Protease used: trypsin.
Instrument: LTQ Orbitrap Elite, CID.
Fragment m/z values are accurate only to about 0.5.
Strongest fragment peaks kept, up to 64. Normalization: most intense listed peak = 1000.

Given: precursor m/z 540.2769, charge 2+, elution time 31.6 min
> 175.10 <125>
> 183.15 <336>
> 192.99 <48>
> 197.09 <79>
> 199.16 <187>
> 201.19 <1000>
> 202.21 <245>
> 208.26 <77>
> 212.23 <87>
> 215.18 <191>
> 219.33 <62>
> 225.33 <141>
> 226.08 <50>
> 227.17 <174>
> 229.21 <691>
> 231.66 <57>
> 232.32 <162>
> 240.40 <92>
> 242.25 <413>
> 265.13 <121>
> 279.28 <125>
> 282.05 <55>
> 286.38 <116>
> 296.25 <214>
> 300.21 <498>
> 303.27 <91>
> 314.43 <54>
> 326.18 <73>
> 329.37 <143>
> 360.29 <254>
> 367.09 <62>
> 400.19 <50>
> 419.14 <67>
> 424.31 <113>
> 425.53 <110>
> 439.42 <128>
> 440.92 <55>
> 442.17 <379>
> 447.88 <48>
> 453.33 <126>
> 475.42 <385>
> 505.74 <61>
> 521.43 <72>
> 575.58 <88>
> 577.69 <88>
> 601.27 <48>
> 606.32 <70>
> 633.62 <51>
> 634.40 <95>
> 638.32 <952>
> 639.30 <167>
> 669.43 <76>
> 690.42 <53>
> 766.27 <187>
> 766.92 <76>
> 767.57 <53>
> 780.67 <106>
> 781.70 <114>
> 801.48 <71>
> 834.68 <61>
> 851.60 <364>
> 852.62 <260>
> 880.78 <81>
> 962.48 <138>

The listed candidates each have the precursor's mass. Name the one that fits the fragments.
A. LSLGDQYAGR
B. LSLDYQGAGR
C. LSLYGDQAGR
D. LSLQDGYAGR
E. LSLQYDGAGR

Option E. b and y ions matched to peaks: 6 for A, 8 for B, 6 for C, 8 for D and 10 for E.

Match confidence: very strong, 99%
Peak assignments: 175.10 -> y1, 183.15 -> b2-H2O, 201.19 -> b2, 215.18 -> y2-NH3, 232.32 -> y2, 286.38 -> a3, 296.25 -> b3-H2O, 303.27 -> y3, 314.43 -> b3, 360.29 -> y4, 424.31 -> b4-H2O, 442.17 -> b4, 475.42 -> y5, 638.32 -> y6, 639.30 -> y6 13C, 766.27 -> y7